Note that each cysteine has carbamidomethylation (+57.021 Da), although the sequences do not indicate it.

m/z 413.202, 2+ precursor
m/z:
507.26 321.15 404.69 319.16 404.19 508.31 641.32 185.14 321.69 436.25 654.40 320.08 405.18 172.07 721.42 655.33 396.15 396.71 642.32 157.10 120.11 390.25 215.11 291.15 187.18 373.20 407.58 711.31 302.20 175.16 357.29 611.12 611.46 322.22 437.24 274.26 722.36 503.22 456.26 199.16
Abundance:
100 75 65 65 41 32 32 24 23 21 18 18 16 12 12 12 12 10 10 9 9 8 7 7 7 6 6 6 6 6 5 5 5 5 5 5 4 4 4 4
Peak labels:
175.16,y_1+
322.22,y_2+
436.25,y_3+
507.26,y_4+
654.40,y_5+
711.31,y_6+
172.07,b_2+
319.16,b_3+
390.25,b_4+
157.10,y_1-H2O+
302.20,b_3-NH3+
373.20,b_4-NH3+
291.15,a_3+
404.69,p-H2O++
120.11,imm F
437.24,y_3+ M+1
508.31,y_4+ M+1
ID: NGFANFR (confidence 0.99)
Modifications: none; Elemental formula: C37H52N12O10; Intensity explained: 53%; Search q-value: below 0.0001; Source protein: Uroporphyrinogen decarboxylase (AB1Y20_009856, A0AB34K2Q5); Order not shown by the fragments: none

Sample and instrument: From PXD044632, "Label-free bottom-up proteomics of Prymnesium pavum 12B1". This one is from Prymnesium parvum. Bottom-up label-free proteomics of the haptophyte alga Prymnesium parvum strain 12B1, aimed at finding tryptic peptides that confirm expression of the putative giant PKZILLA polyketide synthase proteins. One cell pellet was digested and injected three times as technical replicates. Sample details: strain: 12B1; material: lyophilized cell pellet; extract: tryptic peptides (urea/SDS lysate). The proteins were cleaved with trypsin. Which instrument and fragmentation? Orbitrap Fusion and CID. Fragment tolerance: 0.5 m/z.